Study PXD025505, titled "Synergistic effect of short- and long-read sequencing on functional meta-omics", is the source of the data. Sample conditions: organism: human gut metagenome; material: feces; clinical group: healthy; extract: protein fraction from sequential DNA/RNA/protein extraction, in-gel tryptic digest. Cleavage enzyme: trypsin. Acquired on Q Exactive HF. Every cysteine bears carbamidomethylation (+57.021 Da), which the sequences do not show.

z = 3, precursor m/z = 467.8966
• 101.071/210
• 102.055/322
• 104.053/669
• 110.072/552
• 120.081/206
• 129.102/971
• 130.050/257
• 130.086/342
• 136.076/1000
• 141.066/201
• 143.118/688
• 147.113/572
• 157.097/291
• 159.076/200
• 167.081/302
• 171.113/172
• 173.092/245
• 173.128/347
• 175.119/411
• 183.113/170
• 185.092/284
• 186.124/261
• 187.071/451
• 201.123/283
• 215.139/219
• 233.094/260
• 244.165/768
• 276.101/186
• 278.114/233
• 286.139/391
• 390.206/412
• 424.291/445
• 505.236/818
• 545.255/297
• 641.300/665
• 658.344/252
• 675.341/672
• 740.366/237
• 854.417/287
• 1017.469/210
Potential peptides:
1. VGEVYNVGGHNEK	99%
Monoisotopic mass: 1400.6684 Da; Error: -0.3 ppm; Explained intensity: 37%; Bond coverage: 7 of 12; Stretches of unproven order: V1-G2, G8-E12
Matched peaks:
• 101.071/210 <?>
• 102.055/322 <imm. E>
• 104.053/669 <?>
• 110.072/552 <imm. H>
• 120.081/206 <?>
• 129.102/971 <a2>
• 130.050/257 <?>
• 130.086/342 <y1-NH3>
• 136.076/1000 <imm. Y>
• 141.066/201 <?>
• 143.118/688 <?>
• 147.113/572 <y1>
• 157.097/291 <b2>
• 159.076/200 <?>
• 167.081/302 <?>
• 171.113/172 <?>
• 173.092/245 <?>
• 173.128/347 <?>
• 175.119/411 <?>
• 183.113/170 <?>
• 185.092/284 <?>
• 186.124/261 <?>
• 187.071/451 <?>
• 201.123/283 <?>
• 215.139/219 <?>
• 233.094/260 <?>
• 244.165/768 <?>
• 276.101/186 <?>
• 278.114/233 <?>
• 286.139/391 <b3>
• 390.206/412 <?>
• 424.291/445 <?>
• 505.236/818 <?>
• 545.255/297 <?>
• 641.300/665 <y6>
• 658.344/252 <?>
• 675.341/672 <?>
• 740.366/237 <y7>
• 854.417/287 <y8>
• 1017.469/210 <y9>